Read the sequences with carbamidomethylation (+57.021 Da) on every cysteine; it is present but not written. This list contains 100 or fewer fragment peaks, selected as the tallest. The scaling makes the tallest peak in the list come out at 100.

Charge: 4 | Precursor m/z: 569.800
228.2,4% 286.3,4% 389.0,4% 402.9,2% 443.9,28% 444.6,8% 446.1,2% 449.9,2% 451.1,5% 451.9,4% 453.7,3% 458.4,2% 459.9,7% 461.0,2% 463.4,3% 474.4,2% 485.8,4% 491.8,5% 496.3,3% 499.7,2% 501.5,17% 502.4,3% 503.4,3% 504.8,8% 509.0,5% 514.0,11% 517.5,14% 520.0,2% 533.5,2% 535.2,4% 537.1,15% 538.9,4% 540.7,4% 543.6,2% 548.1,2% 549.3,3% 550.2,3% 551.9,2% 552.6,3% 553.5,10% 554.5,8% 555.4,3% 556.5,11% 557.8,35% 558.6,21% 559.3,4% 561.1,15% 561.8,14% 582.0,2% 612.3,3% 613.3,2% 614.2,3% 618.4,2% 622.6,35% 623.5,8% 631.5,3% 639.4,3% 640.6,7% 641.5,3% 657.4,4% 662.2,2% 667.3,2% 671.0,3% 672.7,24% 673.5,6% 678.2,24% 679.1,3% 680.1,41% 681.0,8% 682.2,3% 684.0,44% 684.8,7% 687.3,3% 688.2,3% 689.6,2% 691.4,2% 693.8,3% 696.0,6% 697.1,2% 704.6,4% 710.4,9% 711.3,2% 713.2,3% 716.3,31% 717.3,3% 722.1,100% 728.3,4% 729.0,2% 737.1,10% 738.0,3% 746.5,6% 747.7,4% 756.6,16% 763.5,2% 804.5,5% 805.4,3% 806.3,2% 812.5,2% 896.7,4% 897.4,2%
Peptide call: INEKGDFNDEIDAGIKAGIEK (0.50); else INEKGDFNDEIDAGLKAGIEK (0.50)
Identified fragments for the leading candidate:
  443.9 y9++
  501.5 y10++
  557.8 y11++
  622.6 y12++
  680.1 y13++
  737.1 y14++
  684.0 y19+++
  228.2 b2
  657.4 b6
  517.5 y5 or b9++
  722.1 y20+++ or b13-H2O++

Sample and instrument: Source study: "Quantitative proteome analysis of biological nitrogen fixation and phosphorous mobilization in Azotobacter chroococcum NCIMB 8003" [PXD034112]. Sample details: organism: Azotobacter chroococcum; strain: NCIMB 8003; material: cells. Enzyme used for proteolysis: trypsin. Instrument = Orbitrap Fusion; fragmentation = CID. Fragments were measured at unit resolution, so match them within 0.5 m/z.